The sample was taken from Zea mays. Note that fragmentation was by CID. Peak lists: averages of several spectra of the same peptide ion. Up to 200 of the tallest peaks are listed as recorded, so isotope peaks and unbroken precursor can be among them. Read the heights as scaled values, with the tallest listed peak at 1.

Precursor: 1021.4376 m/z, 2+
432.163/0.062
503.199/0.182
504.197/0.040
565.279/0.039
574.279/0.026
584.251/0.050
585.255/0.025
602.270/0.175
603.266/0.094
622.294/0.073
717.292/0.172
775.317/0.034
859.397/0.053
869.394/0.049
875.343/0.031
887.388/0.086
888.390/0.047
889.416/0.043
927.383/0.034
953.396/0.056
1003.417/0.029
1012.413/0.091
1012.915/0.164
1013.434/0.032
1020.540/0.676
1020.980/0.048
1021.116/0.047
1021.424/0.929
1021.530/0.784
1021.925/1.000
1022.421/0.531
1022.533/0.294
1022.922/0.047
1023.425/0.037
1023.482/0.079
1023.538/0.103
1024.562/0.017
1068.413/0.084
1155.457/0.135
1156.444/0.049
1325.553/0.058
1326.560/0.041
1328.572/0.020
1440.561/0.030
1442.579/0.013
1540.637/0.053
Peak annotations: 565.279 = y5, 622.294 = y6, 953.396 = y9, 1068.413 = y10, 1155.457 = y11, 1325.553 = y13, 1440.561 = y14, 927.383 = y18²⁺, 432.163 = b4, 503.199 = b5, 602.270 = b6, 717.292 = b7, 887.388 = b9, 584.251 = b6-H2O, 869.394 = b9-H2O, 574.279 = a6, 859.397 = a9, 1012.413 = precursor-H2O²⁺, 1012.915 = precursor-NH3²⁺, 1021.424 = precursor²⁺, 504.197 = b5 M+1, 585.255 = b6-H2O M+1, 603.266 = b6 M+1, 888.390 = b9 M+1, 1021.925 = precursor²⁺ M+1, 1022.421 = precursor²⁺ M+2, 1022.922 = precursor²⁺ M+3, 1156.444 = y11 M+1, 1326.560 = y13 M+1
Candidate: TSQDAVDGLSDESDGETSTK (prob. 99%)
PTMs: none
Formula: C79H128N22O41
Backbone bonds with an ion: 10 of 19